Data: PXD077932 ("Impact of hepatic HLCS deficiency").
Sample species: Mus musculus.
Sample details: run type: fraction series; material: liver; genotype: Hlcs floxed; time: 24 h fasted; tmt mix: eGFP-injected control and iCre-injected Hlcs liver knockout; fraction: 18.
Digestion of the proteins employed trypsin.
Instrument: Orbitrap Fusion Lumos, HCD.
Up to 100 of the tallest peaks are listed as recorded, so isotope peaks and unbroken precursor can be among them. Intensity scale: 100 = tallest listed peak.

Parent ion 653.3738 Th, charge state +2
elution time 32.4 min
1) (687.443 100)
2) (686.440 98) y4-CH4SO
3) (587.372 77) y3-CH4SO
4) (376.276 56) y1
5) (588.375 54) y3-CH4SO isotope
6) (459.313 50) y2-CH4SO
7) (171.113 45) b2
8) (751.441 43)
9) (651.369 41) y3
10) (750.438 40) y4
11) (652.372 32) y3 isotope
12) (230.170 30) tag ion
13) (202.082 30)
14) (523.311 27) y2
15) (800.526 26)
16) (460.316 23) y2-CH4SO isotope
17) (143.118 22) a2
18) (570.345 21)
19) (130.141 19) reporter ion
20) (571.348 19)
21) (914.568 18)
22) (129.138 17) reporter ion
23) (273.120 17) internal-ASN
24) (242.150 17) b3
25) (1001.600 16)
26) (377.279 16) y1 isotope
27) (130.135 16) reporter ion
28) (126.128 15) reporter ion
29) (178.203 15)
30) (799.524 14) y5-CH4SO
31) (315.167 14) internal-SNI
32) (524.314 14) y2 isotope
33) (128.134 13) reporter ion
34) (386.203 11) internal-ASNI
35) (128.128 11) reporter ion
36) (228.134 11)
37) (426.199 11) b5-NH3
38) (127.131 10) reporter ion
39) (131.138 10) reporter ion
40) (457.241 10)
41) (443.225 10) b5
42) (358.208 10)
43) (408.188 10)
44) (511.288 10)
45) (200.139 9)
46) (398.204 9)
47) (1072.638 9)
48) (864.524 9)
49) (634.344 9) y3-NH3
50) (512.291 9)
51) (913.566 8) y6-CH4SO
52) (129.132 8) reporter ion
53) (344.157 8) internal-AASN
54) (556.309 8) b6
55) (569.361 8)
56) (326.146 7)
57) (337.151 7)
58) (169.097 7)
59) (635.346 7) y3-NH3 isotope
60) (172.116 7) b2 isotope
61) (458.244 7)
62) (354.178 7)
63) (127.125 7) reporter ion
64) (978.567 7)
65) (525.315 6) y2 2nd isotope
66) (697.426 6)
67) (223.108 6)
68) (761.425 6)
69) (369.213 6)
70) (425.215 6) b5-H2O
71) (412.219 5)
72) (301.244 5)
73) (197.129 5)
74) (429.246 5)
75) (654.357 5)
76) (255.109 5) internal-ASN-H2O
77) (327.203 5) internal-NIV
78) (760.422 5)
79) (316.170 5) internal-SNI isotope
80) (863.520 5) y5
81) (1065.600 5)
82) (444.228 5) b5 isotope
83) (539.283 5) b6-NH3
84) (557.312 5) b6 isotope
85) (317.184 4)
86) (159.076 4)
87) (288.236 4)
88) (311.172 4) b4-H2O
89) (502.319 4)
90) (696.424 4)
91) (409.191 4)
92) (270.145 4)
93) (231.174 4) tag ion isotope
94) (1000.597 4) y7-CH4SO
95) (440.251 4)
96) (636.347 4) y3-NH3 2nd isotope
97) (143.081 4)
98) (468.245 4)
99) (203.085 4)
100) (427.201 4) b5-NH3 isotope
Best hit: VAASNIVQM[+15.9949]K[+229.1629]
Reliability: 0.99
Close rivals: none close
Modified residues: oxidation on M9 and a TMT 6/10/11-plex tag on K10; Chemical formula: C53[13C]4H101N14[15N]O17S; Calculated mass: 1304.7325 Da; Share of listed intensity explained: 64%; Backbone bonds with an ion: 7 of 9; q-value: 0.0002; From protein: Proteasome subunit beta type-2 (Psmb2, Q9R1P3); Organism: Mus musculus; Observed mass: 1304.733 Da; Order taken from the database: V1-A2, S4-N5